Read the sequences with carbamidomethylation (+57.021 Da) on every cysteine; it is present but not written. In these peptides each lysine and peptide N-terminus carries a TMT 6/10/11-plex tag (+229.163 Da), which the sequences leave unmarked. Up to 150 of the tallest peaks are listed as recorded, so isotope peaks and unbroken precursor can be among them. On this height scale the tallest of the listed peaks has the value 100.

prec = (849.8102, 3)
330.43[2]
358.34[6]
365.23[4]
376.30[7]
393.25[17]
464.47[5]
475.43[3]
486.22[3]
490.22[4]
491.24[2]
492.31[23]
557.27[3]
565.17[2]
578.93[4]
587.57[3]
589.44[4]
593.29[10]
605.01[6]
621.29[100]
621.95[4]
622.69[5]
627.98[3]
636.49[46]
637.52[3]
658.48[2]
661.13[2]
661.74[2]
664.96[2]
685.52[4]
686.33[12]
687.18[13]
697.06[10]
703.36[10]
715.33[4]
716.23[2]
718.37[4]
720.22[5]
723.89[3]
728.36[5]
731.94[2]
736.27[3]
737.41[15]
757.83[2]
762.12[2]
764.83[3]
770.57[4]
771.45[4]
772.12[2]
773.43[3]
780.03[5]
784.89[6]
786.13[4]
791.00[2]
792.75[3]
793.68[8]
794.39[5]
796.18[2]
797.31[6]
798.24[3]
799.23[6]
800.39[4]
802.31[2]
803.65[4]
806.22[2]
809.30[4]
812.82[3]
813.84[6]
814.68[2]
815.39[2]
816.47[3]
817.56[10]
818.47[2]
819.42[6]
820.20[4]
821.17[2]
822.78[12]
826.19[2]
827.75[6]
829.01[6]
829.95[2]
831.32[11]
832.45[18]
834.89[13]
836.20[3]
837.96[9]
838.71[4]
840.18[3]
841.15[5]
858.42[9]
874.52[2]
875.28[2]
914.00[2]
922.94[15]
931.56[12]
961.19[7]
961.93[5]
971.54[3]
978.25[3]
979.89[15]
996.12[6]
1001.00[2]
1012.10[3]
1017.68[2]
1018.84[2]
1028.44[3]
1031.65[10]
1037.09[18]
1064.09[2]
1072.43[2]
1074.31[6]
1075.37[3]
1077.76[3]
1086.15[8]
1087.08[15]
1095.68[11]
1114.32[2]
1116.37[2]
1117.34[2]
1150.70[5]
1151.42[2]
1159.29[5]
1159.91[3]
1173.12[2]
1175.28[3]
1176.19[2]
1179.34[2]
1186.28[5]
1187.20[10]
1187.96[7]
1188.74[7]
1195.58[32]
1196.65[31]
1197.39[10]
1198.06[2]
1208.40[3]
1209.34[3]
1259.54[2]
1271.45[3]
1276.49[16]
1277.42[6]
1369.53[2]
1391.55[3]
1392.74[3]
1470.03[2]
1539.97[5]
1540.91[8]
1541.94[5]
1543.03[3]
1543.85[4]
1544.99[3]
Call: QQAEIKDTTLEENNVK
Match probability: 0.99
Other contenders: none
Elemental formula: C101[13C]12H190N25[15N]3O37; Monoisotopic mass: 2546.4160 Da; Precursor mass error: -2.8 ppm; Bond coverage: 13 of 15; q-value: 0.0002; Protein match: Girdin (CCDC88A, Q3V6T2); Organism: Homo sapiens; Stretches of unproven order: I5-D7
Ions assigned: 376.30 is y1, 475.43 is y2, 486.22 is b2, 557.27 is b3, 589.44 is y3, 621.29 is y12+++, 636.49 is b7++, 686.33 is b4, 687.18 is b8++, 703.36 is y4, 737.41 is b9++, 793.68 is b10++, 832.45 is y5, 858.42 is b11++, 931.56 is y12++, 979.89 is b13++, 1031.65 is y14++, 1037.09 is b14++, 1095.68 is y15++, 1276.49 is y9, 1277.42 is y9 iso1

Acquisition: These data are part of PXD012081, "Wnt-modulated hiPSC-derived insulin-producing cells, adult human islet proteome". The sample was prepared from Homo sapiens. Conditions of this sample: run type: fraction series; material: hiPSC-derived pancreatic endocrine cells and adult pancreatic islets (mixed in TMT pool); extract: basic pH reversed-phase peptide fraction. The digestion used trypsin. Fragmentation: CID; instrument: Orbitrap Fusion. MS2 resolution: low (0.5 m/z tolerance).